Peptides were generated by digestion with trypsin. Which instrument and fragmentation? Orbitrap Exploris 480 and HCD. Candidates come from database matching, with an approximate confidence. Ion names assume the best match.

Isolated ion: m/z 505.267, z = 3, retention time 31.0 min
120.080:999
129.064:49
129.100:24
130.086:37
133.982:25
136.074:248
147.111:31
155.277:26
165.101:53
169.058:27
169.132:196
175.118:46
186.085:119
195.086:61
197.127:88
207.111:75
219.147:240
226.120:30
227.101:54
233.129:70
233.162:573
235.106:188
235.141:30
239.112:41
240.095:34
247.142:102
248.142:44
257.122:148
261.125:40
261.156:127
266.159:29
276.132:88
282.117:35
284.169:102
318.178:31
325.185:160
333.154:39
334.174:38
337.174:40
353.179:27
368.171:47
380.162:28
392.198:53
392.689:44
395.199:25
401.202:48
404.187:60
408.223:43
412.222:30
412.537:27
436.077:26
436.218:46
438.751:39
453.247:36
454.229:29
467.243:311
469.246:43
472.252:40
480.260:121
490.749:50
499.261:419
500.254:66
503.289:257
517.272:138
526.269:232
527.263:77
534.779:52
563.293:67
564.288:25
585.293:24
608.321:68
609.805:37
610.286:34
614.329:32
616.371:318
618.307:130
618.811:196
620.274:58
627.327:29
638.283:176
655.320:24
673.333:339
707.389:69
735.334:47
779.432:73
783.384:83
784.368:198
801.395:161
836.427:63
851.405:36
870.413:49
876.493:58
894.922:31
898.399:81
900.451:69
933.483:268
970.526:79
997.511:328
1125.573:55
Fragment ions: y1 = 147.11; y2 = 284.17; y3 = 412.22; y4 = 469.25; y5 = 526.27; y6 = 673.33; y6^2 = 337.17; y7 = 801.40; y7^2 = 401.20; y8 = 900.45; y9 = 997.51; y9^2 = 499.26; y10^2 = 534.78; y11 = 1125.57; y11^2 = 563.29; y12^2 = 627.33; b2 = 261.16; b5 = 517.27; b6 = 614.33; y1-H2O = 129.10; y1-NH3 = 130.09; y2-H2O = 266.16; y3-NH3 = 395.20; y7-NH3 = 784.37; y7-NH3^2 = 392.69; y9-NH3^2 = 490.75; y12-NH3^2 = 618.81; b5-NH3 = 500.25; b9-H2O = 970.53; a2 = 233.16; internal-GA = 129.06; internal-PV-CO = 169.13; internal-QG = 186.09; internal-PV = 197.13; internal-QGA = 257.12; internal-FQ = 276.13; internal-PVQ = 325.19; internal-FQG = 333.15; internal-GGQH = 380.16; internal-FQGA = 404.19; internal-PVQF = 472.25; immonium F = 120.08
Best candidate: LFQGAPVQFGGQHK
How sure: 0.99
Observed mass: 1512.779 Da